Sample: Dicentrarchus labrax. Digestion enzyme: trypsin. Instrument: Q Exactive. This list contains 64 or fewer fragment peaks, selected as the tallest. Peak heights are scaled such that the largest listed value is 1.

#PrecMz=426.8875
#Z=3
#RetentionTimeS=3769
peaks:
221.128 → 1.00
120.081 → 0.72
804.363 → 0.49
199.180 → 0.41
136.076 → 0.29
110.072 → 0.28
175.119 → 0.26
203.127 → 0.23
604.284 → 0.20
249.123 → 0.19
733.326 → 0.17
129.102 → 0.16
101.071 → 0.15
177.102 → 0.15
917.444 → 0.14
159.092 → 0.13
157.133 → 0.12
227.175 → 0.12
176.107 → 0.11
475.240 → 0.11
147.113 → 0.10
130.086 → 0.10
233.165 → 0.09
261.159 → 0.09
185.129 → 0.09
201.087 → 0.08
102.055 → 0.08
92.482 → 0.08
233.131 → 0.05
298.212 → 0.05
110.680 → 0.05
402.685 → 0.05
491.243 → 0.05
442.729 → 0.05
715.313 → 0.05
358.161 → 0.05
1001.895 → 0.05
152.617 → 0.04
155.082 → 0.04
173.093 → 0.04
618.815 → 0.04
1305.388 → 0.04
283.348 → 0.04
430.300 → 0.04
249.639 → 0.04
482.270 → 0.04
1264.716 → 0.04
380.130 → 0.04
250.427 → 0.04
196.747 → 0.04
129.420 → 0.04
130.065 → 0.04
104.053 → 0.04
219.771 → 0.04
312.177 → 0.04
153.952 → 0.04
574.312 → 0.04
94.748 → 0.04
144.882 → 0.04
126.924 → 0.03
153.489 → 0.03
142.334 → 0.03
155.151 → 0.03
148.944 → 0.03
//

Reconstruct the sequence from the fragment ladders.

The neutral mass is 1277.641 Da for the 3+ precursor at m/z 426.8875.

y ladder, starting at 19.018 for water plus a proton, read from the C-terminus:
y1 175.119: +156.101 = R
y2 312.177: +137.058 = H
y3 475.240: +163.063 = Y
y4 604.284: +129.044 = E
y5 733.326: +129.042 = E
y6 804.363: +71.037 = A
y7 917.444: +113.081 = L/I
Remainder from the last y ion to MH+: 361.20 = a gap that this step does not resolve

That gives [361.20 Da]LAEEYHR; these steps do not settle the rest. Any L could be I.

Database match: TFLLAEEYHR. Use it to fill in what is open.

361.20 Da is TFL, whose residues add up to 361.200.
Whole peptide: calculated 1277.640 Da, measured 1277.641.

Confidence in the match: 99%
Fragment annotation: 221.128 -> a2, 120.081 -> imm(F), 804.363 -> y6, 199.180 -> int LL-CO, 136.076 -> imm(Y), 110.072 -> imm(H), 175.119 -> y1, 604.284 -> y4, 249.123 -> b2, 733.326 -> y5, 917.444 -> y7, 157.133 -> int LA-CO, 227.175 -> int LL, 475.240 -> y3, 233.165 -> int FL-CO, 261.159 -> int FL, 185.129 -> int LA, 201.087 -> int AE, 102.055 -> imm(E), 298.212 -> int LLA, 402.685 -> y6^2, 715.313 -> y5-H2O, 358.161 -> y5-H2O^2, 173.093 -> int AE-CO, 312.177 -> y2